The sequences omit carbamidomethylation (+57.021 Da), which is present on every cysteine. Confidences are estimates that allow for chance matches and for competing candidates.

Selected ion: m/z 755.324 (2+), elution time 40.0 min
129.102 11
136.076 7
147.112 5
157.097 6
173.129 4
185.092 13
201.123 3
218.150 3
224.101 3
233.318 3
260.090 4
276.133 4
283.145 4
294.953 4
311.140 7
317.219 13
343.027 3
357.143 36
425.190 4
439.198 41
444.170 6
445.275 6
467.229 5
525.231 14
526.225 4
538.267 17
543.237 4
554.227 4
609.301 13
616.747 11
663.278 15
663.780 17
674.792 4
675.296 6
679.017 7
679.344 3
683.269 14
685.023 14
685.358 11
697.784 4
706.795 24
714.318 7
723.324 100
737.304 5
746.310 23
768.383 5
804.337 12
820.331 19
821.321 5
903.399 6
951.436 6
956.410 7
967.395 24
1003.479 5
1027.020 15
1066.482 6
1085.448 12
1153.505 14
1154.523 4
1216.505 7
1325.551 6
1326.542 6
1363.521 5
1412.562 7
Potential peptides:
1. PSGDSVFHEEM(ox)MK (prob. 0.50)
2. PSGDSVFHEEMM(ox)K (prob. 0.50)
The peaks do not settle the modification site.
Measured neutral mass: 1508.633 Da
Peak annotations (top candidate):
129.102 11 y(1)-H2O
136.076 7 ?
147.112 5 y(1)
157.097 6 a(2)
173.129 4 ?
185.092 13 b(2)
201.123 3 ?
218.150 3 ?
224.101 3 b(3)-H2O
233.318 3 ?
260.090 4 ?
276.133 4 ?
283.145 4 ?
294.953 4 ?
311.140 7 ?
317.219 13 ?
343.027 3 ?
357.143 36 b(4)
425.190 4 y(3)
439.198 41 ?
444.170 6 b(5)
445.275 6 ?
467.229 5 ?
525.231 14 b(6)-H2O
526.225 4 ?
538.267 17 ?
543.237 4 b(6)
554.227 4 y(4)
609.301 13 ?
616.747 11 b(11)++
663.278 15 y(11)++
663.780 17 y(11)++ isotope
674.792 4 y(12)-CH4SO++
675.296 6 y(12)-CH4SO++ isotope
679.017 7 ?
679.344 3 ?
683.269 14 y(5)
685.023 14 ?
685.358 11 ?
697.784 4 y(12)-H2O++
706.795 24 y(12)++
714.318 7 ?
723.324 100 prec-CH4SO++
737.304 5 ?
746.310 23 prec-H2O++
768.383 5 ?
804.337 12 ?
820.331 19 y(6)
821.321 5 ?
903.399 6 y(7)-CH4SO
951.436 6 ?
956.410 7 b(9)
967.395 24 y(7)
1003.479 5 ?
1027.020 15 ?
1066.482 6 y(8)
1085.448 12 b(10)
1153.505 14 y(9)
1154.523 4 ?
1216.505 7 ?
1325.551 6 y(11)
1326.542 6 ?
1363.521 5 b(12)
1412.562 7 y(12)

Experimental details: The material is from Homo sapiens. Fragmentation method: HCD.